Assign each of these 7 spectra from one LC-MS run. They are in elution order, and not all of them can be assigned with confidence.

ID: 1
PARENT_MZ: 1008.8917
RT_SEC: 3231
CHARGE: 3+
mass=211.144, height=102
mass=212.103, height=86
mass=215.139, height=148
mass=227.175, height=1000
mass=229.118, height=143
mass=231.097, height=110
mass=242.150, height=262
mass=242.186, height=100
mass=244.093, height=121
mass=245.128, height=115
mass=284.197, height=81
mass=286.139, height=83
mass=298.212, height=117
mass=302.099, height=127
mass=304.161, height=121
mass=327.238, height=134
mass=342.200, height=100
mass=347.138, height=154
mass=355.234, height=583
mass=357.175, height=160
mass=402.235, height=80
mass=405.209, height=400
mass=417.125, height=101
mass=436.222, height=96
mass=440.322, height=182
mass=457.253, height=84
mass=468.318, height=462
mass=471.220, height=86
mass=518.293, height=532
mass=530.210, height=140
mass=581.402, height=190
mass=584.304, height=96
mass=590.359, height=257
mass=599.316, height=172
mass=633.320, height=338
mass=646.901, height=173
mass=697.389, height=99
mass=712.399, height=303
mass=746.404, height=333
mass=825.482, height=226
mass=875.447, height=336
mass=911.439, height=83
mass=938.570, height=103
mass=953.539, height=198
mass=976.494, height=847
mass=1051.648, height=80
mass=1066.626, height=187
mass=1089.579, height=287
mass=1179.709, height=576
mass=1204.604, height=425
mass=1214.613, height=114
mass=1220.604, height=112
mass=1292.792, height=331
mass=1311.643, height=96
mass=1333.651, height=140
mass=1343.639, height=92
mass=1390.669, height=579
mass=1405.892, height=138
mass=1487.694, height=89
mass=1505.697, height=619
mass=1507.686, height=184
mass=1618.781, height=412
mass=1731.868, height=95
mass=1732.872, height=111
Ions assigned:
m/z 304.161: y2+
m/z 405.209: y3+
m/z 518.293: y4+
m/z 633.320: y5+
m/z 746.404: y6+
m/z 875.447: y7+
m/z 976.494: y8+
m/z 1089.579: y9+
m/z 1204.604: y10+
m/z 1333.651: y11+
m/z 1390.669: y12+
m/z 1505.697: y13+
m/z 1618.781: y14+
m/z 1731.868: y15+
m/z 227.175: b2+
m/z 298.212: b3+
m/z 355.234: b4+
m/z 468.318: b5+
m/z 581.402: b6+
m/z 1051.648: b11+
m/z 1179.709: b12+
m/z 590.359: b12++
m/z 1292.792: b13+
m/z 646.901: b13++
m/z 1487.694: y13-H2O+
m/z 327.238: a4+
m/z 440.322: a5+
m/z 215.139: int. IT
m/z 229.118: int. LD
m/z 231.097: int. TE
m/z 242.150: int. QI
m/z 242.186: int. IK
m/z 284.197: int. GII
m/z 286.139: int. PTS
m/z 302.099: int. DGE
m/z 342.200: int. ILD
m/z 417.125: int. DGED
m/z 471.220: int. PTSGQ
m/z 584.304: int. PTSGQI
m/z 1732.872: y15+ 13C
Best match: IIAGIIKPTSGQIILDGEDITELDITER as its M+1 isotope
Estimated probability: 0.99
Other possibilities: n/a
Modified residues: none | Cleavages seen: 21 of 27 | Observed mass: 3023.653 Da (M+1 peak)

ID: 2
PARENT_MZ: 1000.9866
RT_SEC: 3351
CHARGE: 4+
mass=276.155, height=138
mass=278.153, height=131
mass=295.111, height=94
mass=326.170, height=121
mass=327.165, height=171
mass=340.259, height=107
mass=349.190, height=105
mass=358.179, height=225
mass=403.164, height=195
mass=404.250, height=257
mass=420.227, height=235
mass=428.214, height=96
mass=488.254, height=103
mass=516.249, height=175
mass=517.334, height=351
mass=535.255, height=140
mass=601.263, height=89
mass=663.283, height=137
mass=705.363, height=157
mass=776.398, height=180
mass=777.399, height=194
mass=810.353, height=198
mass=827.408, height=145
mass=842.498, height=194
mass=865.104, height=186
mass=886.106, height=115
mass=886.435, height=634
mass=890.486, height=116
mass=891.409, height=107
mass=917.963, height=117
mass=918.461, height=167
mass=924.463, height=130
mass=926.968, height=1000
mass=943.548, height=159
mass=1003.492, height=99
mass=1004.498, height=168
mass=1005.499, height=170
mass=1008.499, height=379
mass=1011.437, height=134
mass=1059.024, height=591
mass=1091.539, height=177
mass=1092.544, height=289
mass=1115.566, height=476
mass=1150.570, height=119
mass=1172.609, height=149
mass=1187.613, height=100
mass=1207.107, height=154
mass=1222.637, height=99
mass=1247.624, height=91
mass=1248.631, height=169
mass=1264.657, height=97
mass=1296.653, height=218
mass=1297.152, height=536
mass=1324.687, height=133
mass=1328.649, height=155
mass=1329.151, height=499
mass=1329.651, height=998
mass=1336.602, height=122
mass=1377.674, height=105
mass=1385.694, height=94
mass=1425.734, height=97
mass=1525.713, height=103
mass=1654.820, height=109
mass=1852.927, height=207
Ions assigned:
m/z 276.155: y2+
m/z 404.250: y3+
m/z 517.334: y4+
m/z 842.498: y7+
m/z 943.548: y8+
m/z 1187.613: y10+
m/z 1425.734: y12+
m/z 777.399: y13++
m/z 1654.820: y14+
m/z 1852.927: y16+
m/z 926.968: y16++
m/z 1008.499: y17++
m/z 1059.024: y18++
m/z 1115.566: y19++
m/z 1222.637: y21++
m/z 403.164: b4+
m/z 516.249: b5+
m/z 663.283: b6+
m/z 810.353: b7+
m/z 917.963: y16-H2O++
m/z 918.461: y16-NH3++
m/z 1385.694: y25-H2O++
m/z 488.254: a5+
m/z 295.111: int. M[+15.9949]F
m/z 326.170: int. PLD
m/z 428.214: int. PTTQ
Best match: GVDMIM[+15.9949]FAESLGGTETLITYPTTQTHEDTPLDIKEK as its M+3 isotope
Estimated probability: 0.99
Other possibilities: n/a
Modified residues: oxidation on M6 | Cleavages seen: 18 of 35 | Observed mass: 3999.917 Da (M+3 peak)

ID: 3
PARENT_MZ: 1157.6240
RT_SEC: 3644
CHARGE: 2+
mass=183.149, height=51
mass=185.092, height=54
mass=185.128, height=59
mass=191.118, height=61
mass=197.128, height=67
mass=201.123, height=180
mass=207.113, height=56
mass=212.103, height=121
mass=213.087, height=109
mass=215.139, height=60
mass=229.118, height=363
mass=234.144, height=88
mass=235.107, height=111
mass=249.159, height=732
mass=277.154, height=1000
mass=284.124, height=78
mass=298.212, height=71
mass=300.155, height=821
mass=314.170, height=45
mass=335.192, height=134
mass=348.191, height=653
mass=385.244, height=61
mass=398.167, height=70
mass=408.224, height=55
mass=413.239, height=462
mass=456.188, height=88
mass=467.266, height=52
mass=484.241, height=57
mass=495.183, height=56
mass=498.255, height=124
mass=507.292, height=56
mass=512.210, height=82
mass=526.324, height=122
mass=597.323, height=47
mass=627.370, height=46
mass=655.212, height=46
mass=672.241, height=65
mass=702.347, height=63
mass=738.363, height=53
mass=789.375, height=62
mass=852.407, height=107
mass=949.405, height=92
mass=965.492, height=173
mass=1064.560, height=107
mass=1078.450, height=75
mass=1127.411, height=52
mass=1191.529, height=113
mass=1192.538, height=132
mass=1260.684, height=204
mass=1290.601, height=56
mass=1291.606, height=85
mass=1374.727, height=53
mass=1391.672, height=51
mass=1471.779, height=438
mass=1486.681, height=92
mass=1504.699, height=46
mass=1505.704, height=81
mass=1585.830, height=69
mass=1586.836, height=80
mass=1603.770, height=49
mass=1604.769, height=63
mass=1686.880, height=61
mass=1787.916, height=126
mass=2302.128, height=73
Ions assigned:
m/z 738.363: y6+
m/z 852.407: y7+
m/z 965.492: y8+
m/z 1064.560: y9+
m/z 1260.684: y11+
m/z 1374.727: y12+
m/z 1471.779: y13+
m/z 1585.830: y14+
m/z 1686.880: y15+
m/z 1787.916: y16+
m/z 229.118: b2+
m/z 300.155: b3+
m/z 413.239: b4+
m/z 526.324: b5+
m/z 627.370: b6+
m/z 201.123: a2+
m/z 385.244: a4+
m/z 298.212: int. LAL
m/z 408.224: int. PNPV
m/z 507.292: int. PNPVV
m/z 1586.836: y14+ 13C
Best match: DLALITTNPNPVVLNSEDFIK as its M+1 isotope
Estimated probability: 0.99
Other possibilities: n/a
Modified residues: none | Cleavages seen: 13 of 20 | Observed mass: 2313.233 Da (M+1 peak)

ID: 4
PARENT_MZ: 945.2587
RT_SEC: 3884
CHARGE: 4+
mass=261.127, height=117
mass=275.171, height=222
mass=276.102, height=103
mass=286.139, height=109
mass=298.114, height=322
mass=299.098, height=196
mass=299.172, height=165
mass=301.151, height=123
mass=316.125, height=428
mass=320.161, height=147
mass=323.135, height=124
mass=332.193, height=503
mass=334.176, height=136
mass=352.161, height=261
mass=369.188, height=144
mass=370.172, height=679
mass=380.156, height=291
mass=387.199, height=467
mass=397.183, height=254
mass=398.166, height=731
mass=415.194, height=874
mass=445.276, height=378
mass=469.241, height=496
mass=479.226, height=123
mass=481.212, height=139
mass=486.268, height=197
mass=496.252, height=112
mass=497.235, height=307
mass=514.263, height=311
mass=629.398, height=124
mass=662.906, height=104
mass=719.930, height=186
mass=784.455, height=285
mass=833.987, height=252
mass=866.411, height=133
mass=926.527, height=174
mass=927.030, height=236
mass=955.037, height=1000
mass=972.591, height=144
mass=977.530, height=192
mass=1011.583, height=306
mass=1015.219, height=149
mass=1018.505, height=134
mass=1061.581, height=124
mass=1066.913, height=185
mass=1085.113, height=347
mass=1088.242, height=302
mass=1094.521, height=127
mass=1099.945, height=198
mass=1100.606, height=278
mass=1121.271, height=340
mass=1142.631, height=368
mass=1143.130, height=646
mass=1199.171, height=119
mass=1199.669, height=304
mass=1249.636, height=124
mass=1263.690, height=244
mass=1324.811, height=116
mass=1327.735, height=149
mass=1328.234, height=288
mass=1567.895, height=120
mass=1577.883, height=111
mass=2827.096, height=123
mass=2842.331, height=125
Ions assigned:
m/z 275.171: y3+
m/z 332.193: y4+
m/z 445.276: y5+
m/z 629.398: y7+
m/z 972.591: y10+
m/z 1324.811: y13+
m/z 662.906: y13++
m/z 719.930: y14++
m/z 1567.895: y15+
m/z 784.455: y15++
m/z 833.987: y16++
m/z 926.527: y18++
m/z 955.037: y19++
m/z 1011.583: y20++
m/z 1085.113: y21++
m/z 1142.631: y22++
m/z 1199.171: y23++
m/z 1263.690: y24++
m/z 1327.735: y25++
m/z 1088.242: y30+++
m/z 1121.271: y31+++
m/z 316.125: b4+
m/z 415.194: b5+
m/z 514.263: b6+
m/z 298.114: b4-H2O+
m/z 299.098: b4-NH3+
m/z 397.183: b5-H2O+
m/z 398.166: b5-NH3+
m/z 496.252: b6-H2O+
m/z 497.235: b6-NH3+
m/z 387.199: a5+
m/z 486.268: a6+
m/z 261.127: int. LM[+15.9949]
m/z 276.102: int. M[+15.9949]Q
m/z 299.172: int. LGGA
m/z 301.151: int. SNV
m/z 320.161: int. VGY
m/z 334.176: int. GYL
m/z 481.212: int. GYLM[+15.9949]
m/z 927.030: y18++ 13C
m/z 1143.130: y22++ 13C
m/z 1199.669: y23++ 13C
m/z 1328.234: y25++ 13C
Best match: GGSNVVGYLM[+15.9949]QKEIDFLGNAVENPVRPFVAILGGAK as its M+2 isotope
Estimated probability: 0.98
Other possibilities: n/a
Modified residues: oxidation on M10 | Cleavages seen: 20 of 35 | Observed mass: 3777.006 Da (M+2 peak)

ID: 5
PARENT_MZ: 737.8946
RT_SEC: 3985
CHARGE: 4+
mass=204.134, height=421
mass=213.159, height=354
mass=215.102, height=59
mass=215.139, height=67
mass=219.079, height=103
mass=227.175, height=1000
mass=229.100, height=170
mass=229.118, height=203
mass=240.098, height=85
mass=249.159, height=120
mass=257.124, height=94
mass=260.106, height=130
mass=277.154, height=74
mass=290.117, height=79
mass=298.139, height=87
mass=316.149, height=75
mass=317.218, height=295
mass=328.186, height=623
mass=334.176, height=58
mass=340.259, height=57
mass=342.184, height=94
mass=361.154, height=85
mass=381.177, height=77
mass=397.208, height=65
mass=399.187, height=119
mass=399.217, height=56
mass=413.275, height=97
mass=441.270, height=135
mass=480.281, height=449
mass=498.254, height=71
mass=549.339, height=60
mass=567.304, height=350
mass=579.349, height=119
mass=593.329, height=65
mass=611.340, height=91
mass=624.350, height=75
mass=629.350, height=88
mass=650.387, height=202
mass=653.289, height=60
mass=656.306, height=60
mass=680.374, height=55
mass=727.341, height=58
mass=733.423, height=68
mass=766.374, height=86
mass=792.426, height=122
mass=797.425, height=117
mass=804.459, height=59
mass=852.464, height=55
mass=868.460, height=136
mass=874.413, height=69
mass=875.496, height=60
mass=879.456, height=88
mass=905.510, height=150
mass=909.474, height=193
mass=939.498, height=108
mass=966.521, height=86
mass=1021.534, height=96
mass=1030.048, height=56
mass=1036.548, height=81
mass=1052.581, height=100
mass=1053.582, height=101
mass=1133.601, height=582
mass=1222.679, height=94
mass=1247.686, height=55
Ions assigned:
m/z 204.134: y2+
m/z 317.218: y3+
m/z 480.281: y4+
m/z 579.349: y5+
m/z 650.387: y6+
m/z 797.425: y7+
m/z 399.217: y7++
m/z 868.460: y8+
m/z 939.498: y9+
m/z 1052.581: y10+
m/z 1222.679: y12+
m/z 680.374: y13++
m/z 909.474: y17++
m/z 1030.048: y19++
m/z 213.159: b2+
m/z 328.186: b3+
m/z 441.270: b4+
m/z 629.350: b6+
m/z 733.423: y7-CH4SO+
m/z 804.459: y8-CH4SO+
m/z 875.496: y9-CH4SO+
m/z 792.426: y15-H2O++
m/z 1021.534: y19-NH3++
m/z 611.340: b6-H2O+
m/z 413.275: a4+
m/z 215.102: int. VD
m/z 215.139: int. TI
m/z 219.079: int. AM[+15.9949]
m/z 227.175: int. IL
m/z 229.118: int. DL
m/z 249.159: int. YI-CO
m/z 257.124: int. QQ
m/z 260.106: int. MQ
m/z 277.154: int. YI
m/z 290.117: int. AAM[+15.9949]
m/z 298.139: int. DLS-H2O
m/z 316.149: int. DLS
m/z 334.176: int. AVY
m/z 361.154: int. TMQ
m/z 1053.582: y10+ 13C
Best match: IVDLSTMQQIDTIEHGILAAM[+15.9949]AVYIGK as its M+2 isotope
Estimated probability: 0.98
Other possibilities: n/a
Modified residues: oxidation on M21 | Cleavages seen: 17 of 26 | Observed mass: 2947.549 Da (M+2 peak)

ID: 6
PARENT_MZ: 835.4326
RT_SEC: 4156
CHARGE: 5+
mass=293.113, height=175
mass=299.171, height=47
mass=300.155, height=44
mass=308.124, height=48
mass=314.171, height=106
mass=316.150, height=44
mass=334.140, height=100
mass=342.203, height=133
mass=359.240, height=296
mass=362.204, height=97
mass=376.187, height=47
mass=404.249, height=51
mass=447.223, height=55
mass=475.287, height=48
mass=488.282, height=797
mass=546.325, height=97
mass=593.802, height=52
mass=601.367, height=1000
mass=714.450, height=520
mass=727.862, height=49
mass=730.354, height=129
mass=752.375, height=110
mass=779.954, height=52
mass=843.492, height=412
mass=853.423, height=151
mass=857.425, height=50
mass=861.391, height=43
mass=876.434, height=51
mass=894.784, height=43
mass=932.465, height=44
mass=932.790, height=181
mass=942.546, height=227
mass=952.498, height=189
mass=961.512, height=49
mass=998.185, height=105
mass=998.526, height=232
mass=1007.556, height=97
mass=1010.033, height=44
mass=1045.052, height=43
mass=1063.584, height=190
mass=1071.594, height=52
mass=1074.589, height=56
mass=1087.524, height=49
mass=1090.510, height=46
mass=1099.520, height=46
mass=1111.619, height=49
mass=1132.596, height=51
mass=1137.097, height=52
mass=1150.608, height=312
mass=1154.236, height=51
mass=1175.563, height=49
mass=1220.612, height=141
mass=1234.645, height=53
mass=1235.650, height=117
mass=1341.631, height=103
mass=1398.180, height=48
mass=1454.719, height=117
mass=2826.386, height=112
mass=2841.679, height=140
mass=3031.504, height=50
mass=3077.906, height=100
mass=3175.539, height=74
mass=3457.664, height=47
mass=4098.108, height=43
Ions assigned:
m/z 359.240: y3+
m/z 488.282: y4+
m/z 601.367: y5+
m/z 714.450: y6+
m/z 843.492: y7+
m/z 1063.584: y9+
m/z 1150.608: y10+
m/z 314.171: b3+
m/z 1341.631: b12+
m/z 1454.719: b13+
m/z 727.862: b13++
m/z 1398.180: b25++
m/z 3457.664: b31+
m/z 1132.596: y10-H2O+
m/z 293.113: int. YE
m/z 300.155: int. LDA
m/z 308.124: int. SGY
m/z 316.150: int. DVT
m/z 334.140: int. SM[+15.9949]V
m/z 342.203: int. VIE
m/z 376.187: int. FLD
m/z 447.223: int. SM[+15.9949]VI
Best match: VVDVTHDSM[+15.9949]VIELTGHQDKLDAFLDLLSGYEILELAR as its M+2 isotope
Estimated probability: 0.75
Other possibilities: VVDVTHDSM[+15.9949]VIELTGHQ[+0.9840]DKLDAFLDLLSGYEILELAR as its M+1 isotope, probability 0.15
A deamidated peptide is hard to tell from a heavier isotope of the unmodified one.
Observed mass: 4172.127 Da (M+2 peak)

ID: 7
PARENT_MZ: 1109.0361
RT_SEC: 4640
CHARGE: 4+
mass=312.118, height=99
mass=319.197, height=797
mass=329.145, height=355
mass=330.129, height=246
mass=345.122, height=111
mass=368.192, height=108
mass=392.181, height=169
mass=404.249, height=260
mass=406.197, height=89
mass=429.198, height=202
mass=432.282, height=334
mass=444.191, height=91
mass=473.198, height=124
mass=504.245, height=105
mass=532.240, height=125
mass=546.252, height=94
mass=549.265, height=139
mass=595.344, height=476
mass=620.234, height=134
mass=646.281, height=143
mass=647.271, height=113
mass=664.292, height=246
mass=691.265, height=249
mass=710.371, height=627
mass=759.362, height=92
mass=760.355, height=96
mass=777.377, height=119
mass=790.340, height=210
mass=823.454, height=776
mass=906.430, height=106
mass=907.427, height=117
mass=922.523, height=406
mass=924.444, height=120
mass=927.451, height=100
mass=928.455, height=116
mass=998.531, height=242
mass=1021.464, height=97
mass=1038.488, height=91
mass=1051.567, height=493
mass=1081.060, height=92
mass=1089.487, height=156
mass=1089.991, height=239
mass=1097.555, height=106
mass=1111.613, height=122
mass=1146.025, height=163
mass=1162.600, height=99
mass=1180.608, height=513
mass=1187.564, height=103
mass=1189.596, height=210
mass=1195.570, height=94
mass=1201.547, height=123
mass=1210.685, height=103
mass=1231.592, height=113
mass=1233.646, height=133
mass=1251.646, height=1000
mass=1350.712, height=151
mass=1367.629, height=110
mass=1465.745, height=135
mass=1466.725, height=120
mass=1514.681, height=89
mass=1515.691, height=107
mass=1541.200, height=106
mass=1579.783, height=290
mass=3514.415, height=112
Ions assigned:
m/z 319.197: y3+
m/z 432.282: y4+
m/z 595.344: y5+
m/z 710.371: y6+
m/z 823.454: y7+
m/z 922.523: y8+
m/z 1051.567: y9+
m/z 1180.608: y10+
m/z 1251.646: y11+
m/z 1350.712: y12+
m/z 1465.745: y13+
m/z 1579.783: y14+
m/z 549.265: b5+
m/z 664.292: b6+
m/z 777.377: b7+
m/z 924.444: b8+
m/z 1038.488: b9+
m/z 1201.547: b10+
m/z 1089.487: b19++
m/z 1146.025: b20++
m/z 1195.570: b21++
m/z 1162.600: y10-H2O+
m/z 368.192: b4-H2O+
m/z 532.240: b5-NH3+
m/z 646.281: b6-H2O+
m/z 647.271: b6-NH3+
m/z 759.362: b7-H2O+
m/z 760.355: b7-NH3+
m/z 906.430: b8-H2O+
m/z 1021.464: b9-NH3+
m/z 1367.629: b25-H2O++
m/z 312.118: int. AEE-H2O
m/z 329.145: int. VND
m/z 330.129: int. AEE
m/z 392.181: int. YDL
m/z 429.198: int. VAEE
m/z 907.427: b8-H2O+ 13C
m/z 1089.991: b19++ 13C
Best match: LGTNYDLFNYYGAEDADRVIVAM[+15.9949]GSVNDVAEEVIDYLTAK as its M+3 isotope
Estimated probability: 0.98
Other possibilities: n/a
Modified residues: oxidation on M23 | Cleavages seen: 21 of 39 | Observed mass: 4432.115 Da (M+3 peak)

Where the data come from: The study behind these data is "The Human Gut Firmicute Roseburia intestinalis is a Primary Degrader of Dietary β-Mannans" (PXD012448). The sample under study is from Roseburia intestinalis L1-82. Mid-exponential cultures; bead-beating lysis, TCA precipitation, SDS-PAGE cut into five slices, in-gel tryptic digestion, C18 ZipTip desalting; nanoLC-MS/MS on Q Exactive; MaxQuant label-free quantification. Sample details: strain: L1-82; genome: PRJNA30005; medium: YCFA with 0.5% glucose; time: mid-exponential phase. Digestion: trypsin. For these measurements the instrument was Q Exactive and fragmentation was done by HCD.